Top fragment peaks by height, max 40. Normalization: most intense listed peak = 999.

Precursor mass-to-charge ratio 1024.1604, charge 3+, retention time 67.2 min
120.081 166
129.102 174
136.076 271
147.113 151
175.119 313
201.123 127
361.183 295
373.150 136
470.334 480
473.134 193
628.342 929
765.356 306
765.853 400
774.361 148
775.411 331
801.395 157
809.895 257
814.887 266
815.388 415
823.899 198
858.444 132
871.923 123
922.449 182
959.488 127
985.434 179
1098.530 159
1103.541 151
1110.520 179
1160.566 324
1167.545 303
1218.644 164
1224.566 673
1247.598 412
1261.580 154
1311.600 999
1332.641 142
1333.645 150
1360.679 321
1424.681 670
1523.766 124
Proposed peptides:
#1 C[Pyro-carbamidomethyl]DVDIRKDLYANTVLSGGSTM[Oxidation]FPGIADR: moderate, 70%
Observed mass: 3069.459 Da
Identified fragments:
120.081 166 F immonium
129.102 174 ?
136.076 271 Y immonium
147.113 151 ?
175.119 313 y1
201.123 127 int(TV)
361.183 295 y3
373.150 136 ?
470.334 480 ?
473.134 193 b4
628.342 929 y6
765.356 306 b13-H2O²⁺
765.853 400 b13-NH3²⁺
774.361 148 b13²⁺
775.411 331 y7
801.395 157 ?
809.895 257 ?
814.887 266 b14-H2O²⁺
815.388 415 b14-NH3²⁺
823.899 198 b14²⁺
858.444 132 y8-CH4SO
871.923 123 b15-NH3²⁺
922.449 182 y8
959.488 127 ?
985.434 179 b8
1098.530 159 b9
1103.541 151 ?
1110.520 179 y10
1160.566 324 y12-CH4SO
1167.545 303 y11
1218.644 164 ?
1224.566 673 y12
1247.598 412 y13-CH4SO
1261.580 154 b10
1311.600 999 y13
1332.641 142 b11
1333.645 150 b11 iso1
1360.679 321 y14-CH4SO
1424.681 670 y14
1523.766 124 y15

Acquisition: Protease used: trypsin. The experiment used HCD for fragmentation.